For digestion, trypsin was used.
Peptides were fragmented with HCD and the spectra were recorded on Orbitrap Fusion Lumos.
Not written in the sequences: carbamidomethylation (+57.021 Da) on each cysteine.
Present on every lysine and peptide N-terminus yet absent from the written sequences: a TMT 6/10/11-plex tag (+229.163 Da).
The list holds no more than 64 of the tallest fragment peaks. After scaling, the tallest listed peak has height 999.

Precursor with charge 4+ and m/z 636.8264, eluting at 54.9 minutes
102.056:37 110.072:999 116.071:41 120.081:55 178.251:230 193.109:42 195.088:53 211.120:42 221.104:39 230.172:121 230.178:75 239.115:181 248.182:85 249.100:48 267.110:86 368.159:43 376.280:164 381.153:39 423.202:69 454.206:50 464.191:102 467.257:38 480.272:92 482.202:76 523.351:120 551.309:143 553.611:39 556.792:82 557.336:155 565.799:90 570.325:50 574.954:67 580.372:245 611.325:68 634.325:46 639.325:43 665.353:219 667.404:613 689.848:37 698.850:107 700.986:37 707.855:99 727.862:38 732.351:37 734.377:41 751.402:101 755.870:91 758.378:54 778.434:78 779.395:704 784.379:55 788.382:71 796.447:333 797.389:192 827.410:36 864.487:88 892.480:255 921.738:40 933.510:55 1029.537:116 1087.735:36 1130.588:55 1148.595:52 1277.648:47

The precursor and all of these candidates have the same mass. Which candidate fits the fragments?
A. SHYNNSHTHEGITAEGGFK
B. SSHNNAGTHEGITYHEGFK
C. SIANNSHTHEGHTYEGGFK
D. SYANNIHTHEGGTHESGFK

D

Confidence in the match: high, 99%
Annotated peaks:
| m/z | ion |
|---|---|
| 376.28 | y1 |
| 523.35 | y2 |
| 580.37 | y3 |
| 667.40 | y4 |
| 796.45 | y5 |
| 933.51 | y6 |
| 467.26 | y6++ |
| 1148.60 | y9 |
| 1277.65 | y10 |
| 639.33 | y10++ |
| 707.86 | y11++ |
| 758.38 | y12++ |
| 480.27 | b2 |
| 551.31 | b3 |
| 665.35 | b4 |
| 779.40 | b5 |
| 892.48 | b6 |
| 1029.54 | b7 |
| 1130.59 | b8 |
| 565.80 | b8++ |
| 634.33 | b9++ |
| 698.85 | b10++ |
| 755.87 | b12++ |
| 778.43 | y5-H2O |
| 556.79 | b8-H2O++ |
| 689.85 | b10-H2O++ |
| 797.39 | b13-H2O++ |
| 751.40 | a5 |
| 864.49 | a6 |
| 211.12 | int HT-CO |
| 221.10 | int HT-H2O |
| 239.12 | int HT |
| 249.10 | int HE-H2O |
| 267.11 | int HE |
| 368.16 | int THE |
| 381.15 | int HEGG |
| 102.06 | imm E |
| 110.07 | imm H |
| 120.08 | imm F |
| 230.17 | tag ion |